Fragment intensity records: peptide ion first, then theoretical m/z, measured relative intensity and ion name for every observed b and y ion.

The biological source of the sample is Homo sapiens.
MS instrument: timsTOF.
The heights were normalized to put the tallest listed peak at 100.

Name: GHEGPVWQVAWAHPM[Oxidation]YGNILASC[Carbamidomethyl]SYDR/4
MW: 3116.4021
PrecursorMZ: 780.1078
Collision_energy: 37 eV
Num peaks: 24
350.640 45 y(5)^2
453.209 24 y(3)
531.262 45 b(10)^2
540.241 54 y(4)
577.273 100 b(6)
700.272 42 y(5)
728.349 31 b(13)^2
763.352 27 b(7)
787.304 55 y(6)
858.341 45 y(7)
891.411 14 b(8)
960.436 25 b(17)^2
971.425 82 y(8)
990.479 20 b(9)
1017.457 26 b(18)^2
1028.954 37 y(17)^2
1061.516 31 b(10)
1064.472 22 y(18)^2
1073.999 34 b(19)^2
1130.542 23 b(20)^2
1247.596 21 b(11)
1255.574 17 y(11)
1318.633 21 b(12)
1397.647 9 y(24)^2

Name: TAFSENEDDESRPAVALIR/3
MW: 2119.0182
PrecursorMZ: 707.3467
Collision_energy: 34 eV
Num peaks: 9
491.811 26 y(9)^2
613.846 47 y(11)^2
671.360 83 y(12)^2
735.881 73 y(13)^2
739.482 57 y(7)
792.902 54 y(14)^2
857.424 17 y(15)^2
900.940 94 y(16)^2
974.474 100 y(17)^2

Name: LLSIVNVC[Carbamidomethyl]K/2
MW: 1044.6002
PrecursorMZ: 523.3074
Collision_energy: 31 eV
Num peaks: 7
307.143 100 y(2)
406.212 60 y(3)
520.255 100 y(4)
619.323 52 y(5)
732.407 70 y(6)
819.439 88 y(7)
932.523 44 y(8)

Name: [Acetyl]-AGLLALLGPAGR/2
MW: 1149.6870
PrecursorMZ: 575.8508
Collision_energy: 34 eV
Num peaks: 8
284.160 89 b(3)
397.245 100 b(4)
400.230 40 y(4)
457.252 67 y(5)
468.282 26 b(5)
570.336 71 y(6)
683.420 11 y(7)
754.457 33 y(8)

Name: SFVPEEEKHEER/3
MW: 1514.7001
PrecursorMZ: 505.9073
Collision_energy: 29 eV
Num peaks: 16
235.108 24 b(2)
285.635 25 y(4)^2
304.162 16 y(2)
334.176 34 b(3)
349.683 31 y(5)^2
433.204 19 y(3)
478.725 18 y(7)^2
543.247 34 y(8)^2
570.263 59 y(4)
591.773 100 y(9)^2
641.307 25 y(10)^2
698.358 18 y(5)
827.401 18 y(6)
956.443 11 y(7)
1085.486 23 y(8)
1182.539 23 y(9)

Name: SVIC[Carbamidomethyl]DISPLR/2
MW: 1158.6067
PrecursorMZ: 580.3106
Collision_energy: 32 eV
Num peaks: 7
385.256 23 y(3)
472.288 32 y(4)
575.249 10 b(5)
585.372 37 y(5)
700.399 100 y(6)
860.429 76 y(7)
973.514 27 y(8)

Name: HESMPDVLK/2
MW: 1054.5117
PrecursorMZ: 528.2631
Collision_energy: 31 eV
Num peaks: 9
267.109 48 b(2)
354.141 73 b(3)
485.181 69 b(4)
571.345 42 y(5)
582.234 37 b(5)
697.261 68 b(6)
789.417 51 y(7)
796.329 18 b(7)
918.460 100 y(8)